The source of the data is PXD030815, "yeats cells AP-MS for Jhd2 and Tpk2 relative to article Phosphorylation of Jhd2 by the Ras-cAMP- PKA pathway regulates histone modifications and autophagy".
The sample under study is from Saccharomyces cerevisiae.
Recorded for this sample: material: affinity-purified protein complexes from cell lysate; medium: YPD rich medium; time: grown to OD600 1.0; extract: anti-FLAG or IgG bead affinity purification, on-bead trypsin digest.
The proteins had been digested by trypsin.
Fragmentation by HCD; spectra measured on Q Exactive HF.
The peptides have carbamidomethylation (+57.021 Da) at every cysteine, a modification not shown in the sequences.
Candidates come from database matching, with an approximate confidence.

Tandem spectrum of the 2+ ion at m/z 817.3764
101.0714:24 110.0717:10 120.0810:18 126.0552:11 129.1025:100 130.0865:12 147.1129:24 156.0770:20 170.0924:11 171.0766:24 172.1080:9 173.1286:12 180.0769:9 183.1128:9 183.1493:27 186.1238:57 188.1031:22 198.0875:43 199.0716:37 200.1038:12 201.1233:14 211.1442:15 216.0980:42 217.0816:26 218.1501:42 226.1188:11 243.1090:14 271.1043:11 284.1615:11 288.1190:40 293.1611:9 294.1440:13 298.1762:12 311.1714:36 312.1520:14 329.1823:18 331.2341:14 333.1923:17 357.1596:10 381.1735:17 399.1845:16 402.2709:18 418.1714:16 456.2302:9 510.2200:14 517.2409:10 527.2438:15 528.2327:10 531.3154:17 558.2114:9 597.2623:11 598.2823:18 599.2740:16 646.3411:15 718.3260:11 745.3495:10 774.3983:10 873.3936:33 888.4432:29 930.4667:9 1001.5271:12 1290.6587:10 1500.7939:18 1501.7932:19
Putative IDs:
1) QATGGQAFPQMVFDH | favoured, 65%
2) something else | outside chance, 35%
Measured neutral mass: 1632.738 Da
Identified fragments: a1 101.0714, imm H 110.0717, imm F 120.0810, y1 156.0770, a2 172.1080, b2 200.1038, y2 271.1043, y3 418.1714, y4 517.2409, b7-NH3 597.2623, y7 873.3936